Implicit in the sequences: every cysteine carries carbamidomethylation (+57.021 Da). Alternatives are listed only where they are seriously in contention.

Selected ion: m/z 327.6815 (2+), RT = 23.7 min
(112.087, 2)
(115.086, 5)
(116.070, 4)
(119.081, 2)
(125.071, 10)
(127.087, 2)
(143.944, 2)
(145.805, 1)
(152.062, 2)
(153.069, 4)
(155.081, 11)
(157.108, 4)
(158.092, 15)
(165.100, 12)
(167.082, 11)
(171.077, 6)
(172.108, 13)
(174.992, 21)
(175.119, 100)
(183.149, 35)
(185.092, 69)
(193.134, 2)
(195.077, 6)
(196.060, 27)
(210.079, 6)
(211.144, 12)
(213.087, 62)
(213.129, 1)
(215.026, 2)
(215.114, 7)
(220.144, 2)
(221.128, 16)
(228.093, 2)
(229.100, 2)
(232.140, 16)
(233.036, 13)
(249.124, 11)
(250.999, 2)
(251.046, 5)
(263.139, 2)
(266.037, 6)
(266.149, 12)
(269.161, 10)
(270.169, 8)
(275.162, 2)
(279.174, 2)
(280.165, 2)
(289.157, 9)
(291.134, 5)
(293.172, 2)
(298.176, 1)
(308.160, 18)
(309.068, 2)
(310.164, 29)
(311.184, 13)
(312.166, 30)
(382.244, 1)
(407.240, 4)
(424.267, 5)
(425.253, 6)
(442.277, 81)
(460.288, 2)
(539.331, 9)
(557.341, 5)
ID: DPLPGR (prob. 70%); or DPIPGR (prob. 5%); or anything else (prob. 25%)
Fragment annotation for the leading candidate: 175.12 [y1] | 232.14 [y2] | 442.28 [y4] | 539.33 [y5] | 270.17 [y5++] | 213.09 [b2] | 157.11 [y1-H2O] | 158.09 [y1-NH3] | 215.11 [y2-NH3] | 311.18 [y3-H2O] | 312.17 [y3-NH3] | 424.27 [y4-H2O] | 425.25 [y4-NH3] | 213.13 [y4-NH3++] | 195.08 [b2-H2O] | 308.16 [b3-H2O] | 185.09 [a2] | 298.18 [a3] | 127.09 [internal PG-CO] | 155.08 [internal PG] | 183.15 [internal PL-CO] | 211.14 [internal PL] | 112.09 [imm R-NH3]

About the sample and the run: Sampled organism(s): Homo sapiens. Precursor fragmentation: HCD.